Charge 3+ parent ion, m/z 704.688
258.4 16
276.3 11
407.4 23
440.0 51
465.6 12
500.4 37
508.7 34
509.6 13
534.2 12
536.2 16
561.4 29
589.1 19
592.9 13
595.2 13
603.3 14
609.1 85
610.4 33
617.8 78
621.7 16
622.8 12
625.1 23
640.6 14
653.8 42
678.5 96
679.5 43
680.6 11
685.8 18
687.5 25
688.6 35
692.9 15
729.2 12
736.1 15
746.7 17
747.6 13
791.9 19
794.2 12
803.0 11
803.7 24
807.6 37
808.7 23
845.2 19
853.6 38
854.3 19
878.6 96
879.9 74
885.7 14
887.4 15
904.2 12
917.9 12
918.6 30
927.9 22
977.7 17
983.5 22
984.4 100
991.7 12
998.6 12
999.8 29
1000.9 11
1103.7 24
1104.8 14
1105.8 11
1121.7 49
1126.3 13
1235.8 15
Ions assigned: y3 = 407.4, y4 = 508.7, y5 = 621.7, y6 = 678.5, y7 = 807.6, y8 = 878.6, y8^2 = 440.0, y9 = 991.7, b10 = 1121.7, b10^2 = 561.4, b11^2 = 617.8, b12^2 = 653.8, b14^2 = 746.7, b15^2 = 803.0, b16^2 = 853.6, b18^2 = 983.5, b11-18^2 = 609.1, b15-18^2 = 794.2, a3 = 258.4, y4 13C = 509.6, y6 13C = 679.5, y7 13C = 808.7
Candidate: ALTENNFDDTIAEGITFIK, probability 0.90
Modified residues: none | Calculated mass: 2111.0423 Da | Bond coverage: 8 of 18 | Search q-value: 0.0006 | Source protein: Thioredoxin domain-containing protein 5 (TXNDC5, Q8NBS9) | Residues: 326-344 | Neutral mass: 2111.042 Da | Termini: one end was not made by the enzyme | Stretches of unproven order: A1-T10, F17-I18

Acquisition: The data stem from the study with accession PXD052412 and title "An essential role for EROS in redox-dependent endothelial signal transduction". Origin (species): Homo sapiens. Conditions of this sample: strain: HUVEC; material: cells. Digest: trypsin. Instrument: LTQ Orbitrap Elite; fragmentation: CID. Expect fragment mass errors of up to 0.5 m/z.